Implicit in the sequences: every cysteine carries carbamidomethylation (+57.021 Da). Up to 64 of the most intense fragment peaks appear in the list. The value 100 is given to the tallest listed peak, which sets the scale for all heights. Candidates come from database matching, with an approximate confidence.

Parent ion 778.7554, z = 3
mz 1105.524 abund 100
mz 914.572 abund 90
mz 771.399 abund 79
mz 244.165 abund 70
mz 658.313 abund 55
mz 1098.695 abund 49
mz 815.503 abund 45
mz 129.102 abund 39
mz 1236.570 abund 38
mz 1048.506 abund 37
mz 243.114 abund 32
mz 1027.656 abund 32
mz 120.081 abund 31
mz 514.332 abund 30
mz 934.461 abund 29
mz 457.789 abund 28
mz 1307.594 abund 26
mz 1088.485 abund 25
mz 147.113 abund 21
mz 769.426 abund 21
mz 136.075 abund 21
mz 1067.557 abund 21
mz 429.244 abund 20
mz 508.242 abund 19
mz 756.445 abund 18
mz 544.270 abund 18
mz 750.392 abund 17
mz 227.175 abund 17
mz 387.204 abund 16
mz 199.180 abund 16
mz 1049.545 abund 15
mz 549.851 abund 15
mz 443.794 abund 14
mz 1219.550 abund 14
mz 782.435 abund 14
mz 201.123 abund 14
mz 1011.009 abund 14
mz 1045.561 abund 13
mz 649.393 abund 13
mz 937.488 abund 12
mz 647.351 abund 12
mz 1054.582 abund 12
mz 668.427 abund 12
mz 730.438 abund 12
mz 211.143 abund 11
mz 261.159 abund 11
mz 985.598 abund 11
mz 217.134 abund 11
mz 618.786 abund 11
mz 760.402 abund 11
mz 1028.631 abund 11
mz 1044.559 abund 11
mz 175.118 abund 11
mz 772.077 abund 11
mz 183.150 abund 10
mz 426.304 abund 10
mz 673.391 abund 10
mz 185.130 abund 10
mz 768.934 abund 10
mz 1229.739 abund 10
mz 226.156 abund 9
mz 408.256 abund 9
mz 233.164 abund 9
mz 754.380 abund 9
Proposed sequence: LAKILEFVLAMGNYLNDGQPK
Assignment confidence: high
Chemical formula: C107H172N26O30S | Theoretical neutral mass: 2333.2453 Da
Fragment matches:
  1105.524 y10
  914.572 b8
  771.399 y7
  244.165 y2
  658.313 y6
  1098.695 b10
  815.503 b7
  129.102 y1-H2O
  1236.570 y11
  1048.506 y9
  1027.656 b9
  120.081 immonium F
  514.332 b9(2+)
  934.461 y8
  457.789 b8(2+)
  1307.594 y12
  147.113 y1
  136.075 immonium Y
  429.244 y4
  544.270 y5
  227.175 internal IL
  199.180 internal IL-CO
  549.851 b10(2+)
  1219.550 y11-NH3
  782.435 b14(2+)
  668.427 b6
  618.786 y11(2+)
  426.304 b4
  185.130 b2
  1229.739 b11
  226.156 y2-H2O
  408.256 b7(2+)
  754.380 y7-NH3

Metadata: Sample details: run type: standard. Peptide fragmentation: HCD. The peptides are synthetic standards.